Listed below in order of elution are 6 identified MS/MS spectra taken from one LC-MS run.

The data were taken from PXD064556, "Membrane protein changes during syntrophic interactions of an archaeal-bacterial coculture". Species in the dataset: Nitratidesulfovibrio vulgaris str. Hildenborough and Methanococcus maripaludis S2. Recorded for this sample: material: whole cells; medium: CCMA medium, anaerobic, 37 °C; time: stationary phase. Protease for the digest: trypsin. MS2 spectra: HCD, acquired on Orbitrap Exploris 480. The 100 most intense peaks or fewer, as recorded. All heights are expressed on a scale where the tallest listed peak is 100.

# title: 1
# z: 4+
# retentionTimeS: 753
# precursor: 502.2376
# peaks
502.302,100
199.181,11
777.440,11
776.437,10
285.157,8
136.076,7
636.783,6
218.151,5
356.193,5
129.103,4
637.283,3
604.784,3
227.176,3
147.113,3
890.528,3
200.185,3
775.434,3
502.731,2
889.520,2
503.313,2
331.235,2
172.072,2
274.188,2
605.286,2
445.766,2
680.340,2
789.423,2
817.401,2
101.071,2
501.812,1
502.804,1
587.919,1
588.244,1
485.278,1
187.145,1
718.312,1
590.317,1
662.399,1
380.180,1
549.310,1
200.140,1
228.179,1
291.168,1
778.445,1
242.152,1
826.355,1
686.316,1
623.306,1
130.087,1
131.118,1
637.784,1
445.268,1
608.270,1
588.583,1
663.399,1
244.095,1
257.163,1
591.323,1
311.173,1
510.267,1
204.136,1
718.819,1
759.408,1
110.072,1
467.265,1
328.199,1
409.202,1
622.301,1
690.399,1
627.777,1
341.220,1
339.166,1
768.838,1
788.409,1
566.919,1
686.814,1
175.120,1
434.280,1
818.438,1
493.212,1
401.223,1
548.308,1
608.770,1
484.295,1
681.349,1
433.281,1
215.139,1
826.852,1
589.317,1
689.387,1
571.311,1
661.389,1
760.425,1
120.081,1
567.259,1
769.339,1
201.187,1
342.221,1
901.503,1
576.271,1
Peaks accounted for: y1 147.113 | y2 204.136 | y3 291.168 | y7 623.306 | y8 680.340 | y9 817.401 | y9(2+) 409.202 | y13(2+) 608.270 | y14(2+) 636.783 | y15(2+) 718.312 | y16(2+) 768.838 | y17(2+) 826.355 | b2 227.176 | b5 571.311 | y1-H2O 129.103 | y1-NH3 130.087 | y13-CH4SO(2+) 576.271 | y14-CH4SO(2+) 604.784 | y14-H2O(2+) 627.777 | y15-CH4SO(2+) 686.316 | a2 199.181 | internal-GGG 172.072 | immonium Q 101.071 | immonium H 110.072 | immonium F 120.081 | immonium Y 136.076 | a2+i 200.185 | a2+2i 201.187 | b2+i 228.179 | y14-CH4SO(2+)+i 605.286 | y13(2+)+i 608.770 | y14(2+)+i 637.283 | y14(2+)+2i 637.784 | y8+i 681.349 | y15-CH4SO(2+)+i 686.814 | y15(2+)+i 718.819 | y16(2+)+i 769.339 | y17(2+)+i 826.852
First choice: IIQDTYGGM(ox)GHHGGGAFSGK
Confidence: high, 99%
Alternatives: none in contention
Intensity explained: 27%
Stretches of unproven order: G8-H11, G14-F17

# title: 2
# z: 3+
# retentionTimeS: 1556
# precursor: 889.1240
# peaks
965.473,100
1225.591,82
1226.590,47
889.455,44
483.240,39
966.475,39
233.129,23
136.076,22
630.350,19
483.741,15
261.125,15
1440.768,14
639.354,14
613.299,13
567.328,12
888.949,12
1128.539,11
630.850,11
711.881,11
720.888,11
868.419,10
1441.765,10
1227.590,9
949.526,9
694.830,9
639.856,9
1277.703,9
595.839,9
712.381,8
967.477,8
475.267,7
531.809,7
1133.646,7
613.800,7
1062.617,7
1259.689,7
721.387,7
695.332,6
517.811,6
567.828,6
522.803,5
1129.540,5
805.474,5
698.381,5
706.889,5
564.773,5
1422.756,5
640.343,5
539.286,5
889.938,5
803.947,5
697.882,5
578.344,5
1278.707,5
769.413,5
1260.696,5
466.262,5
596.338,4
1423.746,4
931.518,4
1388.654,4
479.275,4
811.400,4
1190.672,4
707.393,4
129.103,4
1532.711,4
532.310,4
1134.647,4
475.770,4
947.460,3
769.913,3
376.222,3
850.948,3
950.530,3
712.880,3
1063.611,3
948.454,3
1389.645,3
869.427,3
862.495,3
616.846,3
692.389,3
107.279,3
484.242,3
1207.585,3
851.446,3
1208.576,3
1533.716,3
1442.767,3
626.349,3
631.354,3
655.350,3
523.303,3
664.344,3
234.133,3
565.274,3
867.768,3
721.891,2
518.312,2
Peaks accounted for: y4 376.222 | y5 539.286 | y8 811.400 | y9 868.419 | y10 965.473 | y10(2+) 483.240 | y11 1128.539 | y11(2+) 564.773 | y12 1225.591 | y12(2+) 613.299 | y13 1388.654 | y13(2+) 694.830 | y15 1532.711 | b5 479.275 | b6 578.344 | b7 692.389 | b8 805.474 | b9 862.495 | b10 949.526 | b10(2+) 475.267 | b11 1062.617 | b11(2+) 531.809 | b12 1133.646 | b12(2+) 567.328 | b13 1190.672 | b13(2+) 595.839 | b14 1277.703 | b14(2+) 639.354 | b15 1440.768 | b15(2+) 720.888 | b16(2+) 769.413 | b17(2+) 850.948 | y1-H2O 129.103 | y10-H2O 947.460 | y12-H2O 1207.585 | b10-H2O 931.518 | b10-H2O(2+) 466.262 | b11-H2O(2+) 522.803 | b14-H2O 1259.689 | b14-H2O(2+) 630.350 | b15-H2O 1422.756 | b15-H2O(2+) 711.881 | internal-YP-CO 233.129 | internal-YP 261.125 | immonium Y 136.076 | internal-YP-CO+i 234.133 | b10(2+)+i 475.770 | y10(2+)+i 483.741 | y10(2+)+2i 484.242 | b11-H2O(2+)+i 523.303 | b11(2+)+i 532.310 | y11(2+)+i 565.274 | b12(2+)+i 567.828 | b13(2+)+i 596.338 | y12(2+)+i 613.800 | b14-H2O(2+)+i 630.850 | b14-H2O(2+)+2i 631.354 | b14(2+)+i 639.856 | y13(2+)+i 695.332 | b15-H2O(2+)+i 712.381 | b15-H2O(2+)+2i 712.880 | b15(2+)+i 721.387 | b15(2+)+2i 721.891 | b16(2+)+i 769.913 | b17(2+)+i 851.446 | y9+i 869.427 | b10+i 950.530 | y10+i 966.475 | y10+2i 967.477 | y11+i 1129.540 | b12+i 1134.647 | y12+i 1226.590 | y12+2i 1227.590 | b14-H2O+i 1260.696 | b14+i 1278.707 | y13+i 1389.645 | b15+i 1441.765 | b15+2i 1442.767 | y15+i 1533.716
First choice: GKGHVVNLGSIAGSYPYPGGNTYGATK
Confidence: high, 99%
Alternatives: none in contention
Intensity explained: 86%
Stretches of unproven order: G1-V5, G20-T22, G24-K27

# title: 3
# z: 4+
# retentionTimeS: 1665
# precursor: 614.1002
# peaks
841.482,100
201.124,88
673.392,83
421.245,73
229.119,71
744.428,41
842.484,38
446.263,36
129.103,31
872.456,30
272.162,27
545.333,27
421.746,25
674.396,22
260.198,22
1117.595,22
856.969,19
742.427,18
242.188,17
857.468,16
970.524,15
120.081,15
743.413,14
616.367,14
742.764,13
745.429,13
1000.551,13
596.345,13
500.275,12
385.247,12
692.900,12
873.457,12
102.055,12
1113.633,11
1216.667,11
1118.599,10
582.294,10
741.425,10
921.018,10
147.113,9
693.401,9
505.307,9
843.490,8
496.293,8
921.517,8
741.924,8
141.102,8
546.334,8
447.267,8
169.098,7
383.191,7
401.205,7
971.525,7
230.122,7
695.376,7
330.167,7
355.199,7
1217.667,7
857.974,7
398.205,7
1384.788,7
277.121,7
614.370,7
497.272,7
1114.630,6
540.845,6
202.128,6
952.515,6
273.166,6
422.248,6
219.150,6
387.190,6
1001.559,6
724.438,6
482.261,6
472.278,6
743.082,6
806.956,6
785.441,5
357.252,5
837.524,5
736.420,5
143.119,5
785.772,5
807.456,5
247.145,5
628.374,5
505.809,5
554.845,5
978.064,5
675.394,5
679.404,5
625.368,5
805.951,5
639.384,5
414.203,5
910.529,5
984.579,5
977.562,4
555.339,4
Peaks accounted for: y1 147.113 | y2 260.198 | y4 446.263 | y5 545.333 | y6 616.367 | y7 673.392 | y8 744.428 | y9 841.482 | y9(2+) 421.245 | y10 970.524 | y11 1117.595 | y12 1216.667 | y17(2+) 856.969 | y18(2+) 921.018 | y19(2+) 977.562 | y23(3+) 785.441 | b2 229.119 | b3 330.167 | b4 387.190 | b5 500.275 | b14(2+) 742.427 | b15(2+) 806.956 | y1-H2O 129.103 | y2-H2O 242.188 | y10-H2O 952.515 | b5-H2O 482.261 | b10-NH3(2+) 497.272 | a2 201.124 | a5 472.278 | internal-PA-CO 141.102 | internal-PA 169.098 | internal-VF-CO 219.150 | internal-VF 247.145 | internal-TGI 272.162 | internal-FE 277.121 | internal-TGII 385.247 | internal-KPGD 398.205 | internal-ETGI 401.205 | internal-PGDKVV 596.345 | immonium E 102.055 | immonium F 120.081 | a2+i 202.128 | b2+i 230.122 | internal-TGI+i 273.166 | y9(2+)+i 421.746 | y9(2+)+2i 422.248 | y4+i 447.267 | y5+i 546.334 | y7+i 674.396 | y7+2i 675.394 | y8+i 745.429 | y23(3+)+i 785.772 | b15(2+)+i 807.456 | y9+i 842.484 | y9+2i 843.490 | y17(2+)+i 857.468 | y17(2+)+2i 857.974 | y18(2+)+i 921.517 | y10+i 971.525 | y19(2+)+i 978.064 | y11+i 1118.599 | y12+i 1217.667
First choice: VETGIIKPGDKVVFEPAGAVGEIK
Confidence: high, 99%
Alternatives: none in contention
Intensity explained: 79%
Stretches of unproven order: P8-V12, G21-E22

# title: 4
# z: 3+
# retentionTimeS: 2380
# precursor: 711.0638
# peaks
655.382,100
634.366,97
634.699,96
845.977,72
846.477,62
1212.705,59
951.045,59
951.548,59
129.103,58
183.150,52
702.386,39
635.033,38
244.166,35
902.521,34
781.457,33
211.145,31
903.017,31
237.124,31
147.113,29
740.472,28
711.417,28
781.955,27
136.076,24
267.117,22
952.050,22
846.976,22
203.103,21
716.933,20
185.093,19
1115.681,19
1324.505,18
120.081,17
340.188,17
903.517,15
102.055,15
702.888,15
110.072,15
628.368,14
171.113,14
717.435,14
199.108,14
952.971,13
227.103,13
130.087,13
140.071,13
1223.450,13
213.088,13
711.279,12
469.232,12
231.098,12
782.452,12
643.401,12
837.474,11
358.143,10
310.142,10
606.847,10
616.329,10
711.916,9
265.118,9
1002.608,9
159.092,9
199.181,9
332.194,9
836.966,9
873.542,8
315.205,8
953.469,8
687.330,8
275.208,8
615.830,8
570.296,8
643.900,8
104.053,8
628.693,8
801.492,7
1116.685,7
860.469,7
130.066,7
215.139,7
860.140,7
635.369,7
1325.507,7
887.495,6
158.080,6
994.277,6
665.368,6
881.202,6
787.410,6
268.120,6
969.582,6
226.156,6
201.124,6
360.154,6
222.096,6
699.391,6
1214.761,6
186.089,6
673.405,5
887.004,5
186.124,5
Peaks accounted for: y1 147.113 | y2 275.208 | y7 873.542 | y8 1002.608 | y9 1115.681 | y10 1214.761 | y11(2+) 643.401 | y12(2+) 716.933 | y13(2+) 781.457 | y14(2+) 845.977 | y15(2+) 902.521 | y16(2+) 951.045 | y16(3+) 634.366 | b2 231.098 | y1-H2O 129.103 | y1-NH3 130.087 | y14-H2O(2+) 836.966 | y14-NH3(2+) 837.474 | b2-H2O 213.088 | b3-H2O 310.142 | a1 102.055 | a2 203.103 | internal-PLE 340.188 | internal-PLEE 469.232 | immonium F 120.081 | y16(3+)+i 634.699 | y16(3+)+2i 635.033 | y16(3+)+3i 635.369 | y11(2+)+i 643.900 | y12(2+)+i 717.435 | y13(2+)+i 781.955 | y13(2+)+2i 782.452 | y14(2+)+i 846.477 | y14(2+)+2i 846.976 | y15(2+)+i 903.017 | y15(2+)+2i 903.517 | y16(2+)+i 951.548 | y16(2+)+2i 952.050 | y9+i 1116.685
First choice: ETPLEEFAVLESLRELKK
Confidence: high, 99%
Alternatives: none in contention
Intensity explained: 54%
Stretches of unproven order: E1-T2, S12-L16
Looks chimeric with: LPPDFIPVLVGQK [z=2] - b2 211.145 | y3 332.194 | b5 570.296 | y7 740.472 | y11 1212.705

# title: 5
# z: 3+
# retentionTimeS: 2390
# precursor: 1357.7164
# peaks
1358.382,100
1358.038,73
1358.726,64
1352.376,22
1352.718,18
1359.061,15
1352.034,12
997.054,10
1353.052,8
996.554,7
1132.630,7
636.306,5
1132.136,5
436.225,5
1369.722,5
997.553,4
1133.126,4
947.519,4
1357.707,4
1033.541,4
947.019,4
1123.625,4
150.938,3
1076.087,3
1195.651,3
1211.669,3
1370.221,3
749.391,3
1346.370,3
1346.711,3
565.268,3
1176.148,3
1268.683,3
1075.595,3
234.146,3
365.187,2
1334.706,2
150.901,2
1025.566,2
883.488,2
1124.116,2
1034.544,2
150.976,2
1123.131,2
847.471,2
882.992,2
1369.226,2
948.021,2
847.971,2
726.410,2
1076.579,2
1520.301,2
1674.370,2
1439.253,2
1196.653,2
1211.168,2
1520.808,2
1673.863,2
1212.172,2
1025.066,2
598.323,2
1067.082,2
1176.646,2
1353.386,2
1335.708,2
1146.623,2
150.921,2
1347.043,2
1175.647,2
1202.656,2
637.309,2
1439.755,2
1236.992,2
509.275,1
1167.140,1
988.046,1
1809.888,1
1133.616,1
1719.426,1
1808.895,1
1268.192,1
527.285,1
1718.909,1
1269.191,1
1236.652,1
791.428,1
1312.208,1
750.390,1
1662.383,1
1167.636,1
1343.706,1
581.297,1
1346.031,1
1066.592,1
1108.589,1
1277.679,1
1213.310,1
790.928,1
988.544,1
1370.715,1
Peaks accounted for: y2 234.146 | y3 365.187 | y4 436.225 | y5 565.268 | y6 636.306 | y7 749.391 | y10 1033.541 | y11 1146.623 | y13 1334.706 | y18 1808.895 | b5 527.285 | b6 598.323 | b11 1195.651 | b14(2+) 790.928 | b15(2+) 847.471 | b16(2+) 882.992 | b17(2+) 947.019 | b18(2+) 996.554 | b19(2+) 1025.066 | b20(2+) 1075.595 | b21(2+) 1132.136 | b22(2+) 1175.647 | b23(2+) 1211.168 | b24(2+) 1268.192 | b26(2+) 1369.226 | b5-H2O 509.275 | b6-NH3 581.297 | b18-NH3(2+) 988.046 | b20-H2O(2+) 1066.592 | b20-NH3(2+) 1067.082 | b21-H2O(2+) 1123.131 | b21-NH3(2+) 1123.625 | b22-NH3(2+) 1167.140 | b23-NH3(2+) 1202.656 | precursor-NH3(3+) 1352.034 | precursor(3+) 1357.707 | y6+i 637.309 | y7+i 750.390 | b14(2+)+i 791.428 | b15(2+)+i 847.971 | b16(2+)+i 883.488 | b17(2+)+i 947.519 | b17(2+)+2i 948.021 | b18-NH3(2+)+i 988.544 | b18(2+)+i 997.054 | b18(2+)+2i 997.553 | b19(2+)+i 1025.566 | y10+i 1034.544 | b21(2+)+i 1132.630 | b21(2+)+2i 1133.126 | b22-NH3(2+)+i 1167.636 | b22(2+)+i 1176.148 | b22(2+)+2i 1176.646 | b11+i 1196.653 | b23(2+)+i 1211.669 | b23(2+)+2i 1212.172 | b24(2+)+i 1268.683 | b24(2+)+2i 1269.191 | y13+i 1335.708 | precursor-NH3(3+)+i 1352.376 | precursor-NH3(3+)+2i 1352.718 | precursor-NH3(3+)+3i 1353.052 | b26(2+)+i 1369.722 | b26(2+)+2i 1370.221 | b26(2+)+3i 1370.715 | y18+i 1809.888
First choice: ELGNLAKPTRDQKEIAQVGTISANSDSTIGNIIAEAMSK
Confidence: high, 99%
Alternatives: none in contention
Intensity explained: 42%
Stretches of unproven order: E1-L5, K7-D11, Q12-E14, S25-D26, S27-T28, G30-I32, S38-K39

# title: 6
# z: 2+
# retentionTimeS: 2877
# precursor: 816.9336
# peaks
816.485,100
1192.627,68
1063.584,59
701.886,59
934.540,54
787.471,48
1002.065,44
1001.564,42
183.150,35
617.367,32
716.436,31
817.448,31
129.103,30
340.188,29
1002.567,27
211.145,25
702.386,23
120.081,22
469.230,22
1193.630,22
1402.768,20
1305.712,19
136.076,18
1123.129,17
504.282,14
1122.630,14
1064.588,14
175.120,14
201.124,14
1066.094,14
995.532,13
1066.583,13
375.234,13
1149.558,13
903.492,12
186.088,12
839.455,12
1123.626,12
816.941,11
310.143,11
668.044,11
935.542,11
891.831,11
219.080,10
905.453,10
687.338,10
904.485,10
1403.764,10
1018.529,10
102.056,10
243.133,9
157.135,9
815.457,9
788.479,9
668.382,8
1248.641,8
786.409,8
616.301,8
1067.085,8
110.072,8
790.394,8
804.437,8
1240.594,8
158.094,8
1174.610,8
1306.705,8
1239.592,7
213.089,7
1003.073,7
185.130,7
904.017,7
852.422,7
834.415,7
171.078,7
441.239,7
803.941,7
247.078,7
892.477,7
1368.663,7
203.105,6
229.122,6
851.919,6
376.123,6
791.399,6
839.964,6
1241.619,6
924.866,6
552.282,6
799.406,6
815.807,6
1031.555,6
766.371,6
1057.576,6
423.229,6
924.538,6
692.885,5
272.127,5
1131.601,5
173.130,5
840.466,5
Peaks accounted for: y1 175.120 | y3 375.234 | y4 504.282 | y5 617.367 | y6 716.436 | y7 787.471 | y8 934.540 | y9 1063.584 | y10 1192.627 | y11 1305.712 | y12 1402.768 | y12(2+) 701.886 | b4 441.239 | y1-NH3 158.094 | y10-H2O 1174.610 | y12-H2O(2+) 692.885 | b2-H2O 213.089 | b3-H2O 310.143 | b4-H2O 423.229 | a1 102.056 | a2 203.105 | internal-SL-CO 173.130 | internal-PL-CO 183.150 | internal-SL 201.124 | internal-PL 211.145 | internal-LE 243.133 | internal-PLE 340.188 | internal-PLEE 469.230 | internal-PLEEF 616.301 | internal-PLEEFA 687.338 | immonium F 120.081 | y12(2+)+i 702.386 | y7+i 788.479 | y8+i 935.542 | y9+i 1064.588 | y10+i 1193.630 | y11+i 1306.705 | y12+i 1403.764
First choice: ETPLEEFAVLESLR
Confidence: high, 99%
Alternatives: none in contention
Intensity explained: 51%
Stretches of unproven order: E1-T2, S12-L13